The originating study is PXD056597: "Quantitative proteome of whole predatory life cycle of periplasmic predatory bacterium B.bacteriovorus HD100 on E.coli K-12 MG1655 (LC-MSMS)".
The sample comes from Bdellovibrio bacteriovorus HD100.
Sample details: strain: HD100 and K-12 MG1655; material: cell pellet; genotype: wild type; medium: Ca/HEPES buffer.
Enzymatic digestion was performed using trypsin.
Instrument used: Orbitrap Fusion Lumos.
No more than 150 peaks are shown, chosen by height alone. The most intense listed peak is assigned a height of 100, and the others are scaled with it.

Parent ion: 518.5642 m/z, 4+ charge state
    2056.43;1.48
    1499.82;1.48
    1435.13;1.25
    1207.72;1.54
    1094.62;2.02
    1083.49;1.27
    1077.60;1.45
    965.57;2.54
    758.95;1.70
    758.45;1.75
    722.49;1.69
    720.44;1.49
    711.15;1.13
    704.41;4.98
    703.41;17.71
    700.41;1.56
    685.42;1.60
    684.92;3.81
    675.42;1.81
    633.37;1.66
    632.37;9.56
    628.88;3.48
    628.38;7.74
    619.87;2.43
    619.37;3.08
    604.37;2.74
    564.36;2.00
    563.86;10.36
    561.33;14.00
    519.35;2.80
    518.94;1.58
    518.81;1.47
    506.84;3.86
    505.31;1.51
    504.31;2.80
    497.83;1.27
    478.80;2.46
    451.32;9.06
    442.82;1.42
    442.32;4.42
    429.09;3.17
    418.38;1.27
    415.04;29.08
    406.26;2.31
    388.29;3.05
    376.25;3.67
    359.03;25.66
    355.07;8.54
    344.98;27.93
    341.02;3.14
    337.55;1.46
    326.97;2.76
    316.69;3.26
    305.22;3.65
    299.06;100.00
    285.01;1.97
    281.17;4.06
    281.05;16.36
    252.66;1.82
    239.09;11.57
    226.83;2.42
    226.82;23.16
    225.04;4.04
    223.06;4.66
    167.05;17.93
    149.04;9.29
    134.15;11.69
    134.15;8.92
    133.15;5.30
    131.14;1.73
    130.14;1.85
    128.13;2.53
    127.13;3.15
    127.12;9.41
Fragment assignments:
| m/z | ion |
|---|---|
| 451.32 | y1 |
| 442.32 | y2^2+ |
| 506.84 | y3^2+ |
| 563.86 | y4^2+ |
| 628.38 | y5^2+ |
| 684.92 | y6^2+ |
| 720.44 | y7^2+ |
| 376.25 | b1 |
| 504.31 | b2 |
| 561.33 | b3 |
| 632.37 | b4 |
| 703.41 | b5 |
| 497.83 | y3-H2O^2+ |
| 619.37 | y5-H2O^2+ |
| 604.37 | a4 |
| 675.42 | a5 |
| 305.22 | intact tag |
| 127.12 | tag reporter |
| 127.13 | tag reporter |
| 128.13 | tag reporter |
| 130.14 | tag reporter |
| 131.14 | tag reporter |
| 133.15 | tag reporter |
| 134.15 | tag reporter |
| 134.15 | tag reporter |
| 442.82 | y2^2+ isotope |
| 505.31 | b2 isotope |
| 564.36 | y4^2+ isotope |
| 619.87 | y5-H2O^2+ isotope |
| 628.88 | y5^2+ isotope |
| 633.37 | b4 isotope |
| 685.42 | y6^2+ isotope |
| 704.41 | b5 isotope |
Proposed peptide: [+304.2071]-AQGAALENEK[+304.2071]K[+304.2071] (confidence 0.65); alternatively [+304.2071]-AQGAAIENEK[+304.2071]K[+304.2071] (confidence 0.35)
These differ only by I and L, which have the same mass.
Neutral mass: 2070.228 Da